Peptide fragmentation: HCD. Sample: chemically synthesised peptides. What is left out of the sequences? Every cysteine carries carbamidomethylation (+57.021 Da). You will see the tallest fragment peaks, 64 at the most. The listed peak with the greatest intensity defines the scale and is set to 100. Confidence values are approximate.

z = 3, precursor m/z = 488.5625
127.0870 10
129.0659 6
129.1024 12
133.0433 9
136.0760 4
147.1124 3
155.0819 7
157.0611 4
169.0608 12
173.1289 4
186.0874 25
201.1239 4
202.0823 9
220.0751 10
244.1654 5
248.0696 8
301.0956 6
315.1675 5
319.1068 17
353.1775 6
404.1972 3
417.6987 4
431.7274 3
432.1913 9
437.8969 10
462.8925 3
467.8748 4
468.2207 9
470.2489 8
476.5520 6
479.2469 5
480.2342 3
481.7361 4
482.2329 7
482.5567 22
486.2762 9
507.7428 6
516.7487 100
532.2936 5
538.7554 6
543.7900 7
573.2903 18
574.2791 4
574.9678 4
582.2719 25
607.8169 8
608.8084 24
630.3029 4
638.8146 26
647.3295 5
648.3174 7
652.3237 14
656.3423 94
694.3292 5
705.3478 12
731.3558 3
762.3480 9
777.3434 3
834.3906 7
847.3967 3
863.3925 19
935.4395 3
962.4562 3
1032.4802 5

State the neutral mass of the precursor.
It is 1462.666 Da, since (m/z − 1.00728) × 3 gives that value.

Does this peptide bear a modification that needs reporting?
None to report.

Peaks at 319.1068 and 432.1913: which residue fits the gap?
The step is 113.0845; leucine or isoleucine (L/I) has residue mass 113.0841 and matches it.

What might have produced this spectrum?
CSALPTEGGCRAGK - 0.99

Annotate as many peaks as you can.
516.75 (y10(2+)), 608.81 (y12(2+)), 482.56 (precursor-H2O(3+)), 573.29 (y11(2+)), 319.11 (b3), 652.32 (y13(2+)), 129.10 (y1-H2O), 705.35 (y7), 220.08 (a2), 133.04 (a1), 432.19 (b4), 468.22 (y9(2+)), 248.07 (b2), 648.32 (y6), 834.39 (y8), 129.07 (int AG), 507.74 (y10-H2O(2+)), 301.10 (b3-H2O), 353.18 (y7(2+)), 1032.48 (y10), 417.70 (y8(2+)), 574.28 (y5-NH3), 147.11 (y1), 404.20 (a4), 935.44 (y9)

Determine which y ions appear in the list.
y1, y6, y7, y8, y9, y10, y11, y12 and y13.